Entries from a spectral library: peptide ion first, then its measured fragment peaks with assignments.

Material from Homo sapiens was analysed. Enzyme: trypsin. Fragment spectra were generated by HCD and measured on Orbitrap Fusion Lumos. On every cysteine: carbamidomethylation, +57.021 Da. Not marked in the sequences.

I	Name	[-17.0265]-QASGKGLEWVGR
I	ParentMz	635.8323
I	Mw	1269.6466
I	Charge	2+
129.102   43%, 130.010   6%, 131.070   8%, 136.076   14%, 139.964   6%
143.839   5%, 157.321   6%, 159.091   7% [immonium W], 175.119   9% [y1+], 178.053   8%
178.428   92%, 185.165   28%, 186.124   14%, 211.350   6%, 213.159   10%
215.042   6%, 227.066   8%, 232.140   19% [y2+], 289.162   8%, 323.096   8%
358.689   9%, 432.378   7%, 452.225   23%, 455.224   10% [b5+], 472.770   13% [y8++]
486.292   10%, 511.266   8%, 517.287   21% [y4+], 544.799   12% [y10++], 577.309   7%
614.268   9%, 618.826   8%, 625.336   12% [b7+], 626.825   24% [p-H2O++], 646.331   23% [y5+]
665.932   8%, 692.855   10%, 754.373   10% [b8+], 816.436   100% [y7+], 901.416   11%
913.390   12%, 932.627   9%, 1027.452   13%, 1042.491   10%
Conf.: 99%